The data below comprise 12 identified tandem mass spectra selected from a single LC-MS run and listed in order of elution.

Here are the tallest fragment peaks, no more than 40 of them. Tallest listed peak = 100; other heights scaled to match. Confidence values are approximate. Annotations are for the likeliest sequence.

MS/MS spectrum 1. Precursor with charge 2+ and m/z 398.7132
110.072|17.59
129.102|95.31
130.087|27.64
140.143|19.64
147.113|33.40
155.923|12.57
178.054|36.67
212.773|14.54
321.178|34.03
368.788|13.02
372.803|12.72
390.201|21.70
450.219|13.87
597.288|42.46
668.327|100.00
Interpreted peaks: y(1) = 147.113, y(3) = 321.178, y(4) = 450.219, y(5) = 597.288, y(6) = 668.327, y(1)-H2O = 129.102, y(1)-NH3 = 130.087, p-NH3++ = 390.201
Assignment: KAFESSK (secure, 99%)
Order not fixed by the main ion series: none

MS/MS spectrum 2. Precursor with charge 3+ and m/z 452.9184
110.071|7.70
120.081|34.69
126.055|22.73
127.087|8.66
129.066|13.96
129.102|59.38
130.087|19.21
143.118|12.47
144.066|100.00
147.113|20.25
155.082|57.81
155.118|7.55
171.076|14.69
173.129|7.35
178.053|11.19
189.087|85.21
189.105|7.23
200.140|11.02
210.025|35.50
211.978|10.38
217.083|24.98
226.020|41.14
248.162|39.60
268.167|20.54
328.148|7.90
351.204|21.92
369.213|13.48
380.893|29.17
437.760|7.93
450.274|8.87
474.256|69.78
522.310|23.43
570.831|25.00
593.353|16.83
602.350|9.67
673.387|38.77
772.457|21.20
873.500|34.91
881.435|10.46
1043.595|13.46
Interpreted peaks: y(1) = 147.113, y(2) = 248.162, y(3)++ = 189.105, y(4) = 474.256, y(5) = 602.350, y(6) = 673.387, y(7) = 772.457, y(8) = 873.500, y(10) = 1043.595, y(10)++ = 522.310, y(11)++ = 570.831, y(11)+++ = 380.893, b(2) = 217.083, y(1)-H2O = 129.102, y(1)-NH3 = 130.087, a(2) = 189.087, int PG-CO = 127.087, int PG = 155.082, int AK = 200.140, int PGL = 268.167, int PET = 328.148, int TPGL = 369.213
Assignment: DTPGLTVAKPETK (secure, 99%)
Order not fixed by the main ion series: D1-T2, G4-L5

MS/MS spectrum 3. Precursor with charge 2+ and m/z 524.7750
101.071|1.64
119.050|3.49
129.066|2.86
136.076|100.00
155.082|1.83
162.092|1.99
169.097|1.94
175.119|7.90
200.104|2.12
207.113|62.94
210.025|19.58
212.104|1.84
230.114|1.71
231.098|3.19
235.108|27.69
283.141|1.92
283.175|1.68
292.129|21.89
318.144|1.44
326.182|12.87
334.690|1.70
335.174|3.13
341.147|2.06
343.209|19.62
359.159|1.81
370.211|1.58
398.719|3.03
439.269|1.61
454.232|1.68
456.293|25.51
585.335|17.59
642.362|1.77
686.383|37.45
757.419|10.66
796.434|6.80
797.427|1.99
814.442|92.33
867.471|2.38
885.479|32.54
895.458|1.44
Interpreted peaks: y(1) = 175.119, y(3) = 343.209, y(4) = 456.293, y(5) = 585.335, y(6) = 686.383, y(7) = 757.419, y(8) = 814.442, y(9) = 885.479, b(2) = 235.108, b(3) = 292.129, y(3)-NH3 = 326.182, y(4)-NH3 = 439.269, y(6)-H2O++ = 334.690, y(7)-H2O++ = 370.211, y(8)-H2O = 796.434, y(8)-H2O++ = 398.719, y(9)-H2O = 867.471, a(2) = 207.113, int AG-CO = 101.071, int AG = 129.066, int PA = 169.097, int AGA = 200.104, int GAT-H2O = 212.104, int GAT = 230.114, int TE = 231.098, int GATE = 359.159, imm. Y = 136.076
Assignment: YAGATELPAR (secure, 99%)
Order not fixed by the main ion series: P8-A9

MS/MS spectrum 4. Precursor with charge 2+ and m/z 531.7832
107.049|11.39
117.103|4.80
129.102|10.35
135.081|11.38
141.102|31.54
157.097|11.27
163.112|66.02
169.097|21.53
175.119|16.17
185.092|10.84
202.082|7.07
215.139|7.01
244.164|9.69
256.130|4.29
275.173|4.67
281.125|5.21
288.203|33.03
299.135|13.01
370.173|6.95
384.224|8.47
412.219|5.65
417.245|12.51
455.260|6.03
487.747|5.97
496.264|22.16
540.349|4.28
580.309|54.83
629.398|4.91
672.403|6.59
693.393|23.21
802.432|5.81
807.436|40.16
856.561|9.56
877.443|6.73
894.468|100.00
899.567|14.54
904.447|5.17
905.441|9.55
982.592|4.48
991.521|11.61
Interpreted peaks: y(1) = 175.119, y(2) = 288.203, y(3) = 417.245, y(4) = 580.309, y(5) = 693.393, y(6) = 807.436, y(7) = 894.468, y(8) = 991.521, y(8)++ = 496.264, b(2) = 169.097, b(3) = 256.130, b(4) = 370.173, y(7)-NH3 = 877.443, y(8)-NH3++ = 487.747, a(2) = 141.102, int PS-CO = 157.097, int PS = 185.092, int SN = 202.082, int PSN-H2O = 281.125, int PSN = 299.135, int PSNI = 412.219
Assignment: APSNIYEIR (secure, 99%)
Order not fixed by the main ion series: none

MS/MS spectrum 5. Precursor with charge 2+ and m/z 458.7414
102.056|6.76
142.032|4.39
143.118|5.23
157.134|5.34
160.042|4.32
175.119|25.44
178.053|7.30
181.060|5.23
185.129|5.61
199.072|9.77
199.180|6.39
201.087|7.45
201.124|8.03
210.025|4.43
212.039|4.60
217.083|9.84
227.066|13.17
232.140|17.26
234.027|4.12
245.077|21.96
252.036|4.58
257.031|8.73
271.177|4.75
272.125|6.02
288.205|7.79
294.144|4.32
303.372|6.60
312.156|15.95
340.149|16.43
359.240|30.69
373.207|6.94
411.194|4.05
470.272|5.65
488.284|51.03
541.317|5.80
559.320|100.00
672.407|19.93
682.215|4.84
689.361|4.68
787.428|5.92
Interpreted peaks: y(1) = 175.119, y(2) = 288.205, y(3) = 359.240, y(4) = 488.284, y(5) = 559.320, y(6) = 672.407, y(7) = 787.428, b(2) = 245.077, y(2)-NH3 = 271.177, y(4)-H2O = 470.272, b(2)-H2O = 227.066, b(3)-H2O = 340.149, a(1) = 102.056, a(2) = 217.083, int IA-CO = 157.134, int IA = 185.129, int AE = 201.087, int AEA = 272.125
Assignment: EDIAEAIR (secure, 99%)
Order not fixed by the main ion series: none

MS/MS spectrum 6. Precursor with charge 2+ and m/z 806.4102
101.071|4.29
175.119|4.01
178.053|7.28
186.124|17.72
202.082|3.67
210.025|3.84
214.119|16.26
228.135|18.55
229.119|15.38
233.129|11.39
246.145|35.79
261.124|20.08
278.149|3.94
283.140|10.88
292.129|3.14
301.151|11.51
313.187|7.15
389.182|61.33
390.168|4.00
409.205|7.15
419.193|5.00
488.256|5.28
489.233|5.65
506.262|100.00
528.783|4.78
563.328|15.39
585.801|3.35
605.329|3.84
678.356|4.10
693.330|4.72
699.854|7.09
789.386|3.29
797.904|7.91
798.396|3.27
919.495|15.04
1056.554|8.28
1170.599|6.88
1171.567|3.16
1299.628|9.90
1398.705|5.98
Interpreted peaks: y(1) = 175.119, y(4) = 563.328, y(5) = 678.356, y(7) = 919.495, y(8) = 1056.554, y(8)++ = 528.783, y(9) = 1170.599, y(9)++ = 585.801, y(10) = 1299.628, y(11) = 1398.705, y(11)++ = 699.854, b(2) = 214.119, b(3) = 313.187, b(6) = 693.330, b(7)-NH3 = 789.386, a(2) = 186.124, p-NH3++ = 797.904, imm. Q = 101.071
Assignment: NVVENHIQDFQLR (probable, 90%)
Order not fixed by the main ion series: N1-V2, I7-Q8, F10-L12

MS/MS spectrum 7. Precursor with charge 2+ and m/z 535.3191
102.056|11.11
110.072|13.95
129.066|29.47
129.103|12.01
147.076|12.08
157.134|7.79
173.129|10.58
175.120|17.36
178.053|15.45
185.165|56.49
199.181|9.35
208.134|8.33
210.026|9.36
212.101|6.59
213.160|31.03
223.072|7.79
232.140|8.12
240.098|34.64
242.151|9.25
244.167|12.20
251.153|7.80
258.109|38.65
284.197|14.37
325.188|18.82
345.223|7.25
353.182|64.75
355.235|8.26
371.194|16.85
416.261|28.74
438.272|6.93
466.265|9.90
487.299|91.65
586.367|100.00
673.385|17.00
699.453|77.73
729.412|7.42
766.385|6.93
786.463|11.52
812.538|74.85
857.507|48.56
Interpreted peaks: y(1) = 175.120, y(3) = 345.223, y(4) = 416.261, y(5) = 487.299, y(6) = 586.367, y(7) = 699.453, y(8) = 812.538, b(2) = 258.109, b(3) = 371.194, b(2)-H2O = 240.098, b(3)-H2O = 353.182, b(4)-H2O = 466.265, a(1) = 102.056, int LV-CO = 185.165, int LV = 213.160, int QL = 242.151, int LVA = 284.197, int QLL = 355.235
Assignment: EQLLVAAVAR (probable, 90%)
Order not fixed by the main ion series: E1-Q2, V8-A9

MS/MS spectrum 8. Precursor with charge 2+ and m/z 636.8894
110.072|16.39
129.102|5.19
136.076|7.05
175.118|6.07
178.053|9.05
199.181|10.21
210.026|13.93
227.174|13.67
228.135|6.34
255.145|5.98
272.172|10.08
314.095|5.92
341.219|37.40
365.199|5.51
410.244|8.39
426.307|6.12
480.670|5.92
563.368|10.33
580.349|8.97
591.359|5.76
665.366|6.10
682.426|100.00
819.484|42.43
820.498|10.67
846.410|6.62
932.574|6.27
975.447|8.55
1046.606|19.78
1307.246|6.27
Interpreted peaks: y(1) = 175.118, y(2) = 272.172, y(6) = 682.426, y(7) = 819.484, y(7)++ = 410.244, y(8) = 932.574, y(9) = 1046.606, y(10)++ = 580.349, b(2) = 227.174, b(3) = 341.219, b(5) = 591.359, y(2)-NH3 = 255.145, a(2) = 199.181, a(5) = 563.368, int LN = 228.135, imm. H = 110.072
Assignment: LLNIHPSLLPR (probable, 90%)
Order not fixed by the main ion series: P6-L9

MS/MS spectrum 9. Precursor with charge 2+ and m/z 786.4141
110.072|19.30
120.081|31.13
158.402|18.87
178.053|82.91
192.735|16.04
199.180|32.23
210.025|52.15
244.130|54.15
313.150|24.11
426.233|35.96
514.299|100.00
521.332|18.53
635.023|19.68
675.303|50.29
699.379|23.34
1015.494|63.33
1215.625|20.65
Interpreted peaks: y(5) = 514.299, y(7) = 699.379, y(10) = 1015.494, y(12) = 1215.625, b(3) = 244.130, b(5)-H2O = 426.233
Assignment: SGVLSIGC(cam)VGQPNVGK (probable, 90%)
Order not fixed by the main ion series: S1-V3, S5-I6, G7-V9, G10-Q11, P12-K16

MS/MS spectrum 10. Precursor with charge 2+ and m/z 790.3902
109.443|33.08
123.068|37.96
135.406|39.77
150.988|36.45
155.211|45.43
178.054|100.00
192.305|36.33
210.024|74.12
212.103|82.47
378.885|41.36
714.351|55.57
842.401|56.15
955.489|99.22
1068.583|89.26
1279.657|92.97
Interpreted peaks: y(5) = 714.351, y(6) = 842.401, y(7) = 955.489, y(8) = 1068.583, y(10) = 1279.657, int PN = 212.103
Assignment: ANDPNLLQQYFEK (probable, 90%)
Order not fixed by the main ion series: A1-D3, P4-N5, Q9-K13

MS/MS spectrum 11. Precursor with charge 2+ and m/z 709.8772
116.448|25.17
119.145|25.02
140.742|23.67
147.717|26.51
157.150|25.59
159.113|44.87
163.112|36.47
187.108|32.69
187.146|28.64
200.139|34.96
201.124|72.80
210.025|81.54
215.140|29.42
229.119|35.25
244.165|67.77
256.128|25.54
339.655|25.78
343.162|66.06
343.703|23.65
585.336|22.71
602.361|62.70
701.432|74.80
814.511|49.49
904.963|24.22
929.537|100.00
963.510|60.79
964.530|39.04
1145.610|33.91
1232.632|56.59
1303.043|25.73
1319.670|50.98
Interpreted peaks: y(5) = 602.361, y(6) = 701.432, y(7) = 814.511, y(8) = 929.537, y(10) = 1145.610, y(11) = 1232.632, y(12) = 1319.670, b(2) = 187.108, y(5)-NH3 = 585.336, b(3)-H2O = 256.128, b(4)-H2O = 343.162, a(2) = 159.113, int LS = 201.124, int DL = 229.119
Assignment: VSSSEDLVNLLSR (secure, 99%)
Order not fixed by the main ion series: S4-E5, N9-R13

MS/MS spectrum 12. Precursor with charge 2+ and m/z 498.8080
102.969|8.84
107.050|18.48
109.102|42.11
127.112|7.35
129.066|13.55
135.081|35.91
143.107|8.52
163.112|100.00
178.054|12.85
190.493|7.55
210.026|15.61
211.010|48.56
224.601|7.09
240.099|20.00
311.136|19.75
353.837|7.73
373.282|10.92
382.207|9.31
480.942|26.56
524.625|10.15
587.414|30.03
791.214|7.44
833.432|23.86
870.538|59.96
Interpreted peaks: y(3) = 373.282, y(5) = 587.414, b(2) = 240.099, b(3) = 311.136
Assignment: (pyro)-QQAVTLLLK (probable, 90%)
Order not fixed by the main ion series: Q1-Q2, T5-L6, L7-K9

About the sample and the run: The digesting enzyme was trypsin. The measurements used Q Exactive as the mass spectrometer and HCD for fragmentation.